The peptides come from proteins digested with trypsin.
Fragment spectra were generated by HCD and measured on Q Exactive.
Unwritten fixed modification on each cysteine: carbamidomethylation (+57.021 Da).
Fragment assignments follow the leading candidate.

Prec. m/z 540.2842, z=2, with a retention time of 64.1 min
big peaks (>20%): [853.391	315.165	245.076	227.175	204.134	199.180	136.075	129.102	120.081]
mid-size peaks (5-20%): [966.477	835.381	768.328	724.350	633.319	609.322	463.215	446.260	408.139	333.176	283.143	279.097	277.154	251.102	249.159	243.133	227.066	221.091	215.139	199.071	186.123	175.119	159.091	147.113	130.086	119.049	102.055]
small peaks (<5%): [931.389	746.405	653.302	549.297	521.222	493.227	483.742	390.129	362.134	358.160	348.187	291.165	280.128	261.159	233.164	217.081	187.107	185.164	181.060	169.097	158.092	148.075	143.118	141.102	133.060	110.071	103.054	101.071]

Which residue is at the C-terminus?
The residue is lysine (K).

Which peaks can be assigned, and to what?
102.055 (imm(E)), 129.102 (y1-H2O), 130.086 (y1-NH3), 136.075 (imm(Y)), 147.113 (y1), 186.123 (y2-H2O), 187.107 (y2-NH3), 199.180 (a2), 204.134 (y2), 215.139 (int IE-CO), 217.081 (int ED-CO), 227.066 (int ED-H2O), 227.175 (b2), 243.133 (int IE), 245.076 (int ED), 249.159 (int YL-CO), 251.102 (int DY-CO), 277.154 (int YL), 279.097 (int DY), 315.165 (y3-H2O), 333.176 (y3), 358.160 (int IED), 390.129 (int EDY-H2O), 408.139 (int EDY), 446.260 (y4), 463.215 (int YLEG), 483.742 (y8^2), 521.222 (int IEDY), 609.322 (y5), 724.350 (y6), 835.381 (y7-H2O), 853.391 (y7), 966.477 (y8)

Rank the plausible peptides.
LIEDYLEGK - 0.99

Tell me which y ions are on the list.
y1, y2, y3, y4, y5, y6, y7 and y8.